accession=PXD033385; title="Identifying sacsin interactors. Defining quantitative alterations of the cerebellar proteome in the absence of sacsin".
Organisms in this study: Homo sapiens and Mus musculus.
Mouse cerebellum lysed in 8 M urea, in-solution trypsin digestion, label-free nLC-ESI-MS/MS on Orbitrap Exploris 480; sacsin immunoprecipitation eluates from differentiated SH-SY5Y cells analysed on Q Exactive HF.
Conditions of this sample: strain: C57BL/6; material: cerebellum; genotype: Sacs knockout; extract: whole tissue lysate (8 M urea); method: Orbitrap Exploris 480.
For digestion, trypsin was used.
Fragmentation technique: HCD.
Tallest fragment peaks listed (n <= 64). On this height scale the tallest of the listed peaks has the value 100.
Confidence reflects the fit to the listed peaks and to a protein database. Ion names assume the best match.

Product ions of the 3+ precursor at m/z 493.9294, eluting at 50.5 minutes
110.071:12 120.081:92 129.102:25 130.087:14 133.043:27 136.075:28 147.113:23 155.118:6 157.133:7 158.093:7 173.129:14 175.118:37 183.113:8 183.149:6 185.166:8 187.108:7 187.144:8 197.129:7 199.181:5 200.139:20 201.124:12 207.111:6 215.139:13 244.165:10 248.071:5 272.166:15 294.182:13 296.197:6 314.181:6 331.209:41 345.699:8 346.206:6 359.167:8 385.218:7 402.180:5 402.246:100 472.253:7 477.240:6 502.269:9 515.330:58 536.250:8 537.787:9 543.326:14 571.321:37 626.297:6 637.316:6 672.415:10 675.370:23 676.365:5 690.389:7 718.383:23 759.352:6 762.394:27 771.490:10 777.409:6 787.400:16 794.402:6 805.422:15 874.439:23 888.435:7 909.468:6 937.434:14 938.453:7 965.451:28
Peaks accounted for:
- y(4), 402.246
- F immonium, 120.081
- y(5), 515.330
- y(3), 331.209
- b(5), 571.321
- y(1), 175.118
- b(8), 965.451
- C(cam) immonium, 133.043
- y(7), 762.394
- b(6), 718.383
- y(6), 675.370
- b(7), 805.422
- a(5), 543.326
- b(3), 359.167
- y(1)-NH3, 158.093
- b(4), 472.253
- y(4)-NH3, 385.218
- y(3)-NH3, 314.181
- y(8), 909.468
- int SC[Carbamidomethyl], 248.071
- int C[Carbamidomethyl]LAG, 402.180
Peptide matches:
  SDRLVFSC[Carbamidomethyl]LAGVR (99%)
Elemental formula: C63H106N20O19S
Calculated mass: 1478.7664 Da
Share of listed intensity explained: 56%
Bond coverage: 9 of 12
Protein match: Thiosulfate sulfurtransferase/rhodanese-like domain-containing protein 3 (Tstd3, Q9D0B5)
Position in protein: 107-119
Taxon: Mus musculus
Neutral mass: 1478.766 Da